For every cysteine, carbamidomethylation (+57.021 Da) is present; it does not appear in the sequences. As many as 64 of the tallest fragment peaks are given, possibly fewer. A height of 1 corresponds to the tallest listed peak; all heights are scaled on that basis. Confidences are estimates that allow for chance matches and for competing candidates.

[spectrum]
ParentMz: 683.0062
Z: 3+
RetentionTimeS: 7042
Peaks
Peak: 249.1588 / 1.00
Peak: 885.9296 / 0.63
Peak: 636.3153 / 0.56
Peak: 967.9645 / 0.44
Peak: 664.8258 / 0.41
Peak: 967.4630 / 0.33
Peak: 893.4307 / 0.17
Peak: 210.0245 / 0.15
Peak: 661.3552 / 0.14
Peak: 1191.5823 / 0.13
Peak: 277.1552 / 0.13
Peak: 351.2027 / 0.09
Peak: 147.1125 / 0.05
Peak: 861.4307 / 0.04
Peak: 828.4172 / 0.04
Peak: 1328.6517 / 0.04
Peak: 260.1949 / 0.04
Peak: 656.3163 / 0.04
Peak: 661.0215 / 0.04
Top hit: LYDDLVHAQNNKPGMFGK, 90%
Calculated monoisotopic mass: 2045.9993 Da
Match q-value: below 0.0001
Order taken from the database: D4-V6, A8-K12, P13-M15, F16-G17
Labelled peaks:
m/z 249.1588: a2
m/z 885.9296: y16^2
m/z 636.3153: y6
m/z 967.9645: y17^2 M+1
m/z 664.8258: y12^2
m/z 967.4630: y17^2
m/z 1191.5823: y11
m/z 277.1552: b2
m/z 351.2027: y3
m/z 147.1125: y1
m/z 861.4307: y8-NH3
m/z 828.4172: y15^2
m/z 1328.6517: y12
m/z 656.3163: y12-NH3^2

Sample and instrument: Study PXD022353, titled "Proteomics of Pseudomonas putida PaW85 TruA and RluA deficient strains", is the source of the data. Sample species: Pseudomonas putida KT2440. Conditions of this sample: strain: PaW85 (KT2440 isogenic); material: whole cells; genotype: rluA deletion; medium: M9 glucose + casamino acids; time: mid-log phase. The protein sample was treated with trypsin for digestion. Instrument: LTQ Orbitrap XL.